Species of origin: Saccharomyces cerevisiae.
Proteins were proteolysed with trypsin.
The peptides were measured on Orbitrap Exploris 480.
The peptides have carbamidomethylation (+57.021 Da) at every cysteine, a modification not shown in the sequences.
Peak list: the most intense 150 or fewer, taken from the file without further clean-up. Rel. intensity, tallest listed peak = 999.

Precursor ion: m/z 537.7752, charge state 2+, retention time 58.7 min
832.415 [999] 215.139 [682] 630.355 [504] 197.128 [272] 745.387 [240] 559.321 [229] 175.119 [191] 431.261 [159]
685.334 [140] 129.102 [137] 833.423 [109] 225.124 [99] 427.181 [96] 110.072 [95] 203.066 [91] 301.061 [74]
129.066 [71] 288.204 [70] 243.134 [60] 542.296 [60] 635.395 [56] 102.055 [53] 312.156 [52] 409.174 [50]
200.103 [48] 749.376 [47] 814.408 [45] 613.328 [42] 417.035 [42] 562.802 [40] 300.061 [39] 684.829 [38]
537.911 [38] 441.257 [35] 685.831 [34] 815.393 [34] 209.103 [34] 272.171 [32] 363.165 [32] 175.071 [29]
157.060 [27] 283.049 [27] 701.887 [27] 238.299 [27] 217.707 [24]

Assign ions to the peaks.
175.119,y(1) +R
288.204,y(2) +I
431.261,y(3) +E[+14.0157]
559.321,y(4) +Q
630.355,y(5) +A
745.387,y(6) +D
832.415,y(7) +S
243.134,b(2) +EI
542.296,y(4)-NH3
613.328,y(5)-NH3
814.408,y(7)-H2O
815.393,y(7)-NH3
225.124,b(2)-H2O
312.156,b(3)-H2O
427.181,b(4)-H2O
102.055,a(1)
215.139,a(2)
175.071,int SD-CO
200.103,int AQ
203.066,int SD
833.423,y(7) M+1

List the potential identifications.
- EISDAQE[+14.0157]IR: probable, 90%

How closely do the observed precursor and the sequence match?
Theory gives m/z 537.7749; the error is then +0.5 ppm.

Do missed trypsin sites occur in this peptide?
Missed sites: 0.